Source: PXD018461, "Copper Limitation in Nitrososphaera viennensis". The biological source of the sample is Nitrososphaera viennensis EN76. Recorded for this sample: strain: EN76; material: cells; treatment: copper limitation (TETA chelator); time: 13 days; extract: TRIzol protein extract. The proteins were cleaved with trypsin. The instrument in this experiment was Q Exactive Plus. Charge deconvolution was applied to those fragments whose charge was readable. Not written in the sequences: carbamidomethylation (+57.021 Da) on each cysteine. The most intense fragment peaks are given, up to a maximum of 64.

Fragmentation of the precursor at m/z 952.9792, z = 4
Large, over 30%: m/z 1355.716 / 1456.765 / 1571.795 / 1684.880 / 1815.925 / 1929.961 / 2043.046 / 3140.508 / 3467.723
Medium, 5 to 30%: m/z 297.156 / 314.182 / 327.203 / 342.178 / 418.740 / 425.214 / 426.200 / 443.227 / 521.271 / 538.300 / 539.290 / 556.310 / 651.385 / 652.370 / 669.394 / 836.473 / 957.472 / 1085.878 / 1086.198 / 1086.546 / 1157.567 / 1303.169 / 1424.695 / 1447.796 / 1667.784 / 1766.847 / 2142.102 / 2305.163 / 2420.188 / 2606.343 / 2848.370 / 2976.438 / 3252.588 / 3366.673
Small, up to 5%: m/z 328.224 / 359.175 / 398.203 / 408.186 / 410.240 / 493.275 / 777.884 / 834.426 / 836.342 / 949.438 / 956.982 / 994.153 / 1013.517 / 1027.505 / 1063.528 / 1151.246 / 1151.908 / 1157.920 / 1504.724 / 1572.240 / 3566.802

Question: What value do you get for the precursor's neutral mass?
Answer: Multiplying (m/z − 1.00728) by 4 gives a neutral mass of 3807.888 Da.

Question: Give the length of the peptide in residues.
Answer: 34 residues in total.

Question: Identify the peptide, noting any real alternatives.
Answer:
1. GANVTLLYENEGKDYVINMIDTPGHIDFTGRVTR (confident)

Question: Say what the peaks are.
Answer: 314.182 = a4, 327.203 = internal VIN, 328.224 = internal TLL, 342.178 = b4, 359.175 = internal INM, 418.740 = y7^2, 425.214 = b5-H2O, 426.200 = b5-NH3, 443.227 = b5, 538.300 = b6-H2O, 539.290 = b6-NH3, 556.310 = b6, 651.385 = b7-H2O, 652.370 = b7-NH3, 669.394 = b7, 777.884 = y14-NH3^2, 834.426 = y15-NH3^2, 836.473 = y7, 956.982 = y17-NH3^2, 1013.517 = y18-NH3^2, 1303.169 = y23^2, 1355.716 = y12, 1424.695 = y25^2, 1456.765 = y13, 1504.724 = b14, 1571.795 = y14, 1667.784 = b15, 1684.880 = y15, 1766.847 = b16, 1815.925 = y16, 1929.961 = y17, 2043.046 = y18, 2142.102 = y19, 2305.163 = y20, 2420.188 = y21, 2848.370 = y25, 3140.508 = y27, 3366.673 = y29, 3467.723 = y30, 3566.802 = y31